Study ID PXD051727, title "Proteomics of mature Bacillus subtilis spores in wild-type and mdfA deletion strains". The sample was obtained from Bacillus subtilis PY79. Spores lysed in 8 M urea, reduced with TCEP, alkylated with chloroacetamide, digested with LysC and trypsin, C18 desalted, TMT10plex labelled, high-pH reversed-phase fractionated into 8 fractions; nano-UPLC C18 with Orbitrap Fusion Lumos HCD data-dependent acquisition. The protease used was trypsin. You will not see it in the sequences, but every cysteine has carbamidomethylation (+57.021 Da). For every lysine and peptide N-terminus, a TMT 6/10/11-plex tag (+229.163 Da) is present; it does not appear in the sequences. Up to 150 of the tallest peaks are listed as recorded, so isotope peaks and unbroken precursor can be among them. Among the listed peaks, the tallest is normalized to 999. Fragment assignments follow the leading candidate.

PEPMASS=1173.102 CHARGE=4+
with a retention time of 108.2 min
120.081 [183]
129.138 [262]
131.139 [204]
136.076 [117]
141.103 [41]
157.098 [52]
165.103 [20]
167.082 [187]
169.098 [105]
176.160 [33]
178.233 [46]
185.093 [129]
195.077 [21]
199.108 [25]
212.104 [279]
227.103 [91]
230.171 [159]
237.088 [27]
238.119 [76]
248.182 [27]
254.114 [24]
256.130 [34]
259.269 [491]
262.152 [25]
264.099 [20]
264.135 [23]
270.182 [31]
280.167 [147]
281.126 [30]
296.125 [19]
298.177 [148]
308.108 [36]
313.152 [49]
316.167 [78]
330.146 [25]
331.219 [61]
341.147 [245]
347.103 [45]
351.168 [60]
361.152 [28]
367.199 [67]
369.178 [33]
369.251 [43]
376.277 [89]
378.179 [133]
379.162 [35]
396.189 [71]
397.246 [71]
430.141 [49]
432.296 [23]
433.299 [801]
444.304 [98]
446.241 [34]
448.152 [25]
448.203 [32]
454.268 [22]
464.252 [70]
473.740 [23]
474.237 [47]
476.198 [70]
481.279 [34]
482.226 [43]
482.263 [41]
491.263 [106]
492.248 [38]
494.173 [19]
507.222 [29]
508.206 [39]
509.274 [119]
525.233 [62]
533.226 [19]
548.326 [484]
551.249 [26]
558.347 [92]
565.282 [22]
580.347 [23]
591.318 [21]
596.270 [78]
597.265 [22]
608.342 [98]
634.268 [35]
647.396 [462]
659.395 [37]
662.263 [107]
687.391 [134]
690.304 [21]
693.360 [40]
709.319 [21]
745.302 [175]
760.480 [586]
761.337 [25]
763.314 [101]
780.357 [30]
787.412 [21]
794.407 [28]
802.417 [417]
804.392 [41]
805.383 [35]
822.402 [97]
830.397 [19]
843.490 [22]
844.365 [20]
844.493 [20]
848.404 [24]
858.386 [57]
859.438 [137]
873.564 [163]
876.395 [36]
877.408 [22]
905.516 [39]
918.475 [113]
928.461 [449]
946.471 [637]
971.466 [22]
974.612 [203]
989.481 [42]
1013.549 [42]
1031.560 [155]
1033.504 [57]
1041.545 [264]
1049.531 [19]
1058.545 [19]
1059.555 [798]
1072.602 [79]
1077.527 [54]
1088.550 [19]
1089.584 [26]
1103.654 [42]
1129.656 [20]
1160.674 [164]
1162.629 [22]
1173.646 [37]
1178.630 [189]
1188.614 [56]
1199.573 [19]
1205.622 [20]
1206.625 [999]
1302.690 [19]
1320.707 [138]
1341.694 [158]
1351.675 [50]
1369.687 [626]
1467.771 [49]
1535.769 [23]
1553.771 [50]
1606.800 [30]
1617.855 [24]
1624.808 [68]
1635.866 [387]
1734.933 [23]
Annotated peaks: 120.081 -> Imm-F, 129.138 -> reporter ion, 131.139 -> reporter ion, 136.076 -> Imm-Y, 141.103 -> internal AP-CO, 157.098 -> internal PS-CO, 167.082 -> internal PS-H2O, 169.098 -> internal AP, 185.093 -> internal PS, 199.108 -> internal PE-CO, 212.104 -> internal NP, 227.103 -> internal PE, 230.171 -> whole tag, 238.119 -> internal PSA-H2O, 256.130 -> internal PSA, 280.167 -> internal PSL-H2O, 298.177 -> internal PSL, 308.108 -> internal FC, 316.167 -> internal PAF, 331.219 -> b1, 341.147 -> internal PEN, 347.103 -> internal CGE, 369.178 -> internal PSPS, 376.277 -> y1, 396.189 -> internal NPSP, 397.246 -> internal PSIV, 433.299 -> y2, 444.304 -> b2, 448.152 -> internal CGET, 476.198 -> internal PAFC, 482.226 -> internal PSAPE, 482.263 -> internal PSPSL, 494.173 -> internal FCGE, 509.274 -> internal PSLPN, 525.233 -> internal PENPS, 548.326 -> y3, 558.347 -> b3, 596.270 -> internal PSAPEN, 608.342 -> internal PNPSIV, 647.396 -> y4, 659.395 -> a4, 662.263 -> internal PAFCGE, 687.391 -> b4, 760.480 -> y5, 802.417 -> b5, 859.438 -> b6, 873.564 -> y6, 918.475 -> a7, 928.461 -> b7-H2O, 946.471 -> b7, 974.612 -> y7, 1031.560 -> a8, 1041.545 -> b8-H2O, 1059.555 -> b8, 1103.654 -> y8, 1160.674 -> y9, 1178.630 -> a9, 1188.614 -> b9-H2O, 1206.625 -> b9, 1302.690 -> y10-H2O, 1320.707 -> y10, 1341.694 -> a10, 1351.675 -> b10-H2O, 1369.687 -> b10, 1467.771 -> y11, 1535.769 -> b12-H2O, 1553.771 -> b12, 1606.800 -> b13-H2O, 1617.855 -> y13-H2O, 1624.808 -> b13, 1635.866 -> y13, 1734.933 -> y14
Sequence: TINEDGSLFYPSAPENPSPSLPNPSIVPAFCGETILVN(deam)GK as its M+1 isotope, probability 70%; alternatively TINEDGSLFYPSAPEN(deam)PSPSLPNPSIVPAFCGETILVN(deam)GK, probability 10%; alternatively TINEDGSLFYPSAPENPSPSLPN(deam)PSIVPAFCGETILVN(deam)GK, probability 5%
Measured neutral mass: 4688.379 Da (M+1 peak)